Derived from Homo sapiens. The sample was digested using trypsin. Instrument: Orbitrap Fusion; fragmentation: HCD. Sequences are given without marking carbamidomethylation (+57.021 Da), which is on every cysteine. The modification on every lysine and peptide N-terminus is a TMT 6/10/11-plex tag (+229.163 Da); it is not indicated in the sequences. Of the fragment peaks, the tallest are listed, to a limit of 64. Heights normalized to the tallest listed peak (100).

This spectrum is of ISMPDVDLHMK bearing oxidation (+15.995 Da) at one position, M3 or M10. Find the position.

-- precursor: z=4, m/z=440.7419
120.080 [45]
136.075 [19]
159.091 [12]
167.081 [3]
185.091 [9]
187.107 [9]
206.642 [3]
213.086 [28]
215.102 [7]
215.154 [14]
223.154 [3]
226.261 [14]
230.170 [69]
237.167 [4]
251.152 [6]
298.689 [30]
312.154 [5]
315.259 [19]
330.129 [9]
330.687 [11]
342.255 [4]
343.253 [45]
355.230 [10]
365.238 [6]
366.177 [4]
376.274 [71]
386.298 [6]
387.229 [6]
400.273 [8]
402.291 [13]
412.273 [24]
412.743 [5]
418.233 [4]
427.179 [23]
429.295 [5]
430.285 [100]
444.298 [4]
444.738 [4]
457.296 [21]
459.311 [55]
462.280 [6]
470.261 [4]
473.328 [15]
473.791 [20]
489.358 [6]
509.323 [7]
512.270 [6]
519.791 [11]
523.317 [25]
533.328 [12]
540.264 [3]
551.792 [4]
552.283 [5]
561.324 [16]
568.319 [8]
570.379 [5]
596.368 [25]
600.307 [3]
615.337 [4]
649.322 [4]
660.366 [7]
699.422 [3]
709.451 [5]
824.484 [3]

ISMPDVDLHM(ox)K, modified at M10. It is M10, and not M3, that fits y3++ at 330.687, b3 at 561.324 and y3 at 660.366.

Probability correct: 0.99
Marked peaks:
| m/z | ion |
|---|---|
| 230.17 | whole tag |
| 298.69 | y3-CH4SO++ |
| 312.15 | internal PDV |
| 315.26 | a1 |
| 330.13 | internal DVD |
| 330.69 | y3++ |
| 343.25 | b1 |
| 355.23 | y4-CH4SO++ |
| 366.18 | internal DLH |
| 376.27 | y1 |
| 387.23 | y4++ |
| 402.29 | a2 |
| 412.27 | b2-H2O |
| 412.74 | y5-CH4SO++ |
| 427.18 | internal PDVD |
| 430.29 | b2 |
| 444.74 | y5++ |
| 459.31 | y2-CH4SO |
| 519.79 | y7-CH4SO++ |
| 533.33 | a3 |
| 540.26 | internal PDVDL |
| 551.79 | y7++ |
| 561.32 | b3 |
| 596.37 | y3-CH4SO |
| 660.37 | y3 |
| 709.45 | y4-CH4SO |
| 824.48 | y5-CH4SO |